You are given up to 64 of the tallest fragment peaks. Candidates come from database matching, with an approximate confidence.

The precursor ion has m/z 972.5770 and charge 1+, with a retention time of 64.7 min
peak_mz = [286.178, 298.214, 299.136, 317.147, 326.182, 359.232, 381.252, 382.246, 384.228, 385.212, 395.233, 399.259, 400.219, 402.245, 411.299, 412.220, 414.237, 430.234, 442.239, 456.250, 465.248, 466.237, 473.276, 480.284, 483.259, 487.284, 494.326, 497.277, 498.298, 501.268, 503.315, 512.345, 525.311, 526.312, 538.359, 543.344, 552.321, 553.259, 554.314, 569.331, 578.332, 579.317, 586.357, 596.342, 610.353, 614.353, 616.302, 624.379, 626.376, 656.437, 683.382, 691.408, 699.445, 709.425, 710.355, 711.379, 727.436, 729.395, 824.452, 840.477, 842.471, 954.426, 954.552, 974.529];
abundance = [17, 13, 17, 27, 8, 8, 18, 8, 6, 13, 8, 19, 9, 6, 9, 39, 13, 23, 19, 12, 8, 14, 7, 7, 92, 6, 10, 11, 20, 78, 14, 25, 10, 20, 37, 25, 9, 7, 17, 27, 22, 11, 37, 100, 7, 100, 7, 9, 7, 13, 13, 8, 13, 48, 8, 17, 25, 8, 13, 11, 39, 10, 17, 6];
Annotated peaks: 614.353: b6, 596.342: b6-H2O, 483.259: b5-H2O, 501.268: b5, 709.425: b7-H2O, 412.220: b4-H2O, 586.357: a6, 317.147: b3, 727.436: b7, 430.234: b4, 399.259: int(TIAL), 286.178: int(TIA), 824.452: b8-NH3, 298.214: int(IAL), 656.437: y6, 414.237: int(QTIA), 699.445: a7, 411.299: int(IALL), 359.232: y3, 473.276: a5
Top hit: SQTIALLNI (firm)
Mods: none; Share of listed intensity explained: 54%; Backbone bonds with an ion: 5 of 8; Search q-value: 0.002; Protein's organism: Homo sapiens; Order taken from the database: S1-T3, N8-I9

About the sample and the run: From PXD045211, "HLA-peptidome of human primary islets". The sample under study is from Homo sapiens. Sample conditions: material: pancreatic islets; clinical group: non-diabetic donor; treatment: none (untreated); extract: HLA class I-bound peptides (W6/32 immunoprecipitation). These are peptides measured without any protease digest. The mass spectrometer was timsTOF SCP.